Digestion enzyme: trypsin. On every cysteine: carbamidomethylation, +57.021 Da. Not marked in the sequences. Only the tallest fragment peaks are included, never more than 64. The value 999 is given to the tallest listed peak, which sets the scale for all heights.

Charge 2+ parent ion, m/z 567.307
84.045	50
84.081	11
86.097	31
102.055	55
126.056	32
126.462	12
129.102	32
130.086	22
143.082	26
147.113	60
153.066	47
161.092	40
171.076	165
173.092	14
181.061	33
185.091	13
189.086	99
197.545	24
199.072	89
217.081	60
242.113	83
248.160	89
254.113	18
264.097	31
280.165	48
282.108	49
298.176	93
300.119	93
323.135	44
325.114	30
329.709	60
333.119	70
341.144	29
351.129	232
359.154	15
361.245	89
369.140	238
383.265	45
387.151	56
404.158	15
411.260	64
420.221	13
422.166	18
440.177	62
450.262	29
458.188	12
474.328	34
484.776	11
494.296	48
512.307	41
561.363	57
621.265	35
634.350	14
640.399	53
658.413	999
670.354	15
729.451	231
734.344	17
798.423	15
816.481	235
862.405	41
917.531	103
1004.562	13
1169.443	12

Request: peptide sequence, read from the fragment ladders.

The uncharged mass of the precursor at m/z 567.307 (2+) is 1132.599 Da.

From a start of water plus a proton (19.018), the y ions read from the C-terminal end:
y1 147.113: +128.095 = K
y2 248.160: +101.047 = T
y3 361.245: +113.085 = L/I
y4 474.328: +113.083 = L/I
y5 561.363: +87.035 = S
y6 658.413: +97.050 = P
y7 729.451: +71.038 = A
y8 816.481: +87.030 = S
y9 917.531: +101.050 = T
y10 1004.562: +87.031 = S
Delta mass, final y ion to intact peptide (MH+): 129.04 = E

Matched to ESTSAPSLLTK, 1132.598 Da calc. The mass differences alone cannot distinguish L from I.

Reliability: 0.99
Fragment matches: 658.413 [y6], 816.481 [y8], 729.451 [y7], 917.531 [y9], 189.086 [a2], 298.176 [int(PSL)], 300.119 [b3-H2O], 248.160 [y2], 361.245 [y3], 199.072 [b2-H2O], 411.260 [int(PSLL)], 217.081 [b2], 147.113 [y1], 329.709 [y6^2], 561.363 [y5], 387.151 [b4-H2O], 102.055 [a1], 640.399 [y6-H2O], 84.045 [immonium E-H2O], 280.165 [int(PSL-H2O)], 512.307 [int(PSLLT)], 474.328 [y4], 129.102 [y1-H2O], 86.097 [immonium L/I], 450.262 [y9-H2O^2], 130.086 [y1-NH3], 185.091 [int(PS)], 1004.562 [y10], 458.188 [b5-H2O], 84.081 [immonium K-NH3]